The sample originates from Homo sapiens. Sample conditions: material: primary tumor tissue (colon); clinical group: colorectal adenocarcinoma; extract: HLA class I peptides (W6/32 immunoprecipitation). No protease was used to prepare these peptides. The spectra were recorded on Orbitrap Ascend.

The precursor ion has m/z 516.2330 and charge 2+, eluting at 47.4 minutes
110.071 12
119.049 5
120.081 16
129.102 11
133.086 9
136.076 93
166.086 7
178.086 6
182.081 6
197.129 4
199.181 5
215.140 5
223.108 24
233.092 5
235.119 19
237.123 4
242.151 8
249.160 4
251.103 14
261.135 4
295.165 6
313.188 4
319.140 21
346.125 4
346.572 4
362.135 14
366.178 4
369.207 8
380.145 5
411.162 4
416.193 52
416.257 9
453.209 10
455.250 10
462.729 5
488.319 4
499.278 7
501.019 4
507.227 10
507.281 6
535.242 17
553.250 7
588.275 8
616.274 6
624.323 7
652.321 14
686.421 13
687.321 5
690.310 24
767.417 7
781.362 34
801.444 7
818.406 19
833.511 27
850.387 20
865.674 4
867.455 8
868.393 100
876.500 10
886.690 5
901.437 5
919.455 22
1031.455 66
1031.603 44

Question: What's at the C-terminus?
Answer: The residue is tyrosine (Y).

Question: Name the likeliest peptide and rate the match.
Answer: YSEVHPHY
Confidence in the match: 99%

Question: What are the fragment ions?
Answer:
* 182.08 = y1
* 319.14 = y2
* 416.19 = y3
* 553.25 = y4
* 652.32 = y5
* 781.36 = y6
* 868.39 = y7
* 251.10 = b2
* 380.15 = b3
* 616.27 = b5
* 850.39 = b7
* 535.24 = y4-H2O
* 233.09 = b2-H2O
* 362.14 = b3-H2O
* 223.11 = a2
* 588.28 = a5
* 507.23 = p-H2O(2+)
* 1031.46 = p
* 235.12 = internal HP
* 366.18 = internal EVH
* 453.21 = internal SEVH
* 110.07 = imm. H
* 136.08 = imm. Y

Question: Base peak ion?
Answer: m/z 868.393 is due to y7, that is, the last 7 residues (SEVHPHY), charge 1+.

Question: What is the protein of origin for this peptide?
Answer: ADP-dependent glucokinase (ADPGK, Q9BRR6), residues 490 to 497.

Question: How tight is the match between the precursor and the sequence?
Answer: Theoretical m/z = 516.2327, thus error = +0.6 ppm.

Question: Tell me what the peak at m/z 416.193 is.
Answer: Assignment for m/z 416.193: y3, i.e. the last 3 residues (PHY), charge 1+.